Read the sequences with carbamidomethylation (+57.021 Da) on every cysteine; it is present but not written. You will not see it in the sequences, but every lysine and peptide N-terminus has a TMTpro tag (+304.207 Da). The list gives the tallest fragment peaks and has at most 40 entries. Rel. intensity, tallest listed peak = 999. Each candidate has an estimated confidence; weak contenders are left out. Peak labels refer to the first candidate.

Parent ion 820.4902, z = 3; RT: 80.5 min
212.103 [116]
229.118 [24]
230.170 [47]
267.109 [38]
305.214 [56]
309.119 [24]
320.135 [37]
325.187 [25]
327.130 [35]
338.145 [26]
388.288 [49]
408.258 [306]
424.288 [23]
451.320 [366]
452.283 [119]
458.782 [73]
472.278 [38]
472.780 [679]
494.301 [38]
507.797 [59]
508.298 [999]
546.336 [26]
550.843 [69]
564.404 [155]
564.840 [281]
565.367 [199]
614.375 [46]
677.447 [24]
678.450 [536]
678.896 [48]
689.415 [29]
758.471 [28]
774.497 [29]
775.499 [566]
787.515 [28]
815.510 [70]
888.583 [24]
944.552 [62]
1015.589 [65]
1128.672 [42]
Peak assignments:
ion	m/z
y1	451.320
y2	564.404
y4	775.499
y5	888.583
b1	452.283
b2	565.367
b3	678.450
b4	815.510
b4 2+	408.258
b5	944.552
b5 2+	472.780
b6	1015.589
b6 2+	508.298
b7	1128.672
b7 2+	564.840
b8 2+	614.375
b9 2+	678.896
a1	424.288
a4	787.515
int PN	212.103
int VE	229.118
int HE	267.109
int HEA-H2O	320.135
int IPN	325.187
int HEA	338.145
cleaved tag	305.214
Proposed peptide: FILHEALVENTIPNIK (0.99)
PTMs: only the fixed ones; Monoisotopic mass: 2458.4445 Da; Protein match: Opioid growth factor receptor-like protein 1 (Ogfrl1, Q4KLH3); Neutral mass: 2458.449 Da

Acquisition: Organism: Rattus norvegicus. Sample details: material: whole brain. Digestion of the proteins employed trypsin. The spectra come from Orbitrap Fusion, and fragmentation was by HCD.